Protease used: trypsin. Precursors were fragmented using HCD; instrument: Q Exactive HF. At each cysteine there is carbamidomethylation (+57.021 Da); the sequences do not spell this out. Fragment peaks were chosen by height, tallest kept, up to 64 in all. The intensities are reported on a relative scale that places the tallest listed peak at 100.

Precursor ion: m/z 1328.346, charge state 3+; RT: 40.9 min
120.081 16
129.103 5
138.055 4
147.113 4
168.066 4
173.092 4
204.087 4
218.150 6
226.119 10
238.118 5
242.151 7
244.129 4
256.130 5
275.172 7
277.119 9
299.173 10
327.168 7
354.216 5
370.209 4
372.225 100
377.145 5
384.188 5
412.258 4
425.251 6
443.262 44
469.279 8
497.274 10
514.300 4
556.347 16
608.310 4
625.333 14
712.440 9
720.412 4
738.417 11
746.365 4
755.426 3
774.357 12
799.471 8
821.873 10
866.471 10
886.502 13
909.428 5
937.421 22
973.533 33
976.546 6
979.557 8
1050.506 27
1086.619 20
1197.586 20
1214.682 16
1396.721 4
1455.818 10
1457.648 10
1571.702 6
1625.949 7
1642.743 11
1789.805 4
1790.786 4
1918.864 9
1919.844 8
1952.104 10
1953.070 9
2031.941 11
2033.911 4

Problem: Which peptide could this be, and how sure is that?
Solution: NDFFLHYIFMENAFELPTGAGLQLQISSSGVIAPGAK (99%)

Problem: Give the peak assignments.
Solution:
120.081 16 immonium F
129.103 5 y1-H2O
138.055 4 unassigned
147.113 4 y1
168.066 4 unassigned
173.092 4 unassigned
204.087 4 unassigned
218.150 6 y2
226.119 10 int. APG
238.118 5 int. PTG-H2O
242.151 7 int. LQ
244.129 4 int. SGV
256.130 5 int. PTG
275.172 7 y3
277.119 9 int. FE
299.173 10 int. GLQ
327.168 7 int. PTGA
354.216 5 y4-H2O
370.209 4 int. QLQ
372.225 100 y4
377.145 5 b3
384.188 5 int. PTGAG
412.258 4 int. GLQL
425.251 6 unassigned
443.262 44 y5
469.279 8 unassigned
497.274 10 int. PTGAGL
514.300 4 unassigned
556.347 16 y6
608.310 4 unassigned
625.333 14 unassigned
712.440 9 y8
720.412 4 unassigned
738.417 11 unassigned
746.365 4 a6
755.426 3 unassigned
774.357 12 b6
799.471 8 y9
821.873 10 b13(2+)
866.471 10 unassigned
886.502 13 y10
909.428 5 a7
937.421 22 b7
973.533 33 y11
976.546 6 y21(2+)
979.557 8 unassigned
1050.506 27 b8
1086.619 20 y12
1197.586 20 b9
1214.682 16 y13
1396.721 4 unassigned
1455.818 10 y15
1457.648 10 b11
1571.702 6 b12
1625.949 7 unassigned
1642.743 11 b13
1789.805 4 b14
1790.786 4 unassigned
1918.864 9 b15
1919.844 8 unassigned
1952.104 10 y21
1953.070 9 unassigned
2031.941 11 b16
2033.911 4 unassigned

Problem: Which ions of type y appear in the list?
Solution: y1, y2, y3, y4, y5, y6, y8, y9, y10, y11, y12, y13, y15 and y21.